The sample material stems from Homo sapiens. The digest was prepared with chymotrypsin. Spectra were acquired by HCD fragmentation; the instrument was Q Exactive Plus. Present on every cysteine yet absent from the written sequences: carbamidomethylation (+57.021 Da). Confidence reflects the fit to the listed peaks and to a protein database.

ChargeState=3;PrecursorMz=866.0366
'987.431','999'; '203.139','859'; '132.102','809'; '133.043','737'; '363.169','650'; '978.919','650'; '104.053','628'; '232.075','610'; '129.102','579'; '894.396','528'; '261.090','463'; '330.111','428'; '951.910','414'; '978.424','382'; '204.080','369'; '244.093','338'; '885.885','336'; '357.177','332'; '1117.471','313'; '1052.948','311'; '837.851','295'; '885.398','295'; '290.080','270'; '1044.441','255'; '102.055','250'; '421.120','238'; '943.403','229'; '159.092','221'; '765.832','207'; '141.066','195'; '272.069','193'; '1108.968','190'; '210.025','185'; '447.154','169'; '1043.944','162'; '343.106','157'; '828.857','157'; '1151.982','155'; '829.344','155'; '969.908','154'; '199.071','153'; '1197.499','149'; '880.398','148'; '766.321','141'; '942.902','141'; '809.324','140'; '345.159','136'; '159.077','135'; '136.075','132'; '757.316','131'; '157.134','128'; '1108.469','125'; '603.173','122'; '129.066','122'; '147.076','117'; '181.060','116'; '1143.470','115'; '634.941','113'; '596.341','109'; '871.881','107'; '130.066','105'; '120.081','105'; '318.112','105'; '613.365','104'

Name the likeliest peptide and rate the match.
QDIKKPDCDDWESGLN[Deamidated]AMECAL (prob. 99%)

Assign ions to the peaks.
E immonium (102.055), M immonium (104.053), y1 (132.102), C(cam) immonium (133.043), W immonium (159.092), y2 (203.139), internal-CA-CO (204.080), internal-CA (232.075), b2 (244.093), internal-ME (261.090), internal-EC-H2O (272.069), internal-EC (290.080), internal-N[Deamidated]AM (318.112), y3-H2O (345.159), b3 (357.177), y3 (363.169), internal-MEC (421.120), internal-N[Deamidated]AME (447.154), b5-NH3 (596.341), internal-PDCDD (603.173), b5 (613.365), b12-NH3++ (757.316), b12++ (765.832), y7 (809.324), b14-H2O++ (828.857), b14-NH3++ (829.344), b14++ (837.851), b15-H2O++ (885.398), b15-NH3++ (885.885), b15++ (894.396), b16-H2O++ (942.902), b16-NH3++ (943.403), b16++ (951.910), b17-H2O++ (978.424), b17-NH3++ (978.919), b17++ (987.431), b18-H2O++ (1043.944), b18-NH3++ (1044.441), b18++ (1052.948), b19-H2O++ (1108.469), b19-NH3++ (1108.968), b19++ (1117.471), b20++ (1197.499)

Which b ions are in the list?
b2, b3, b5, b12, b14, b15, b16, b17, b18, b19 and b20.

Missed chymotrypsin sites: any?
2 missed: after W11 and L15.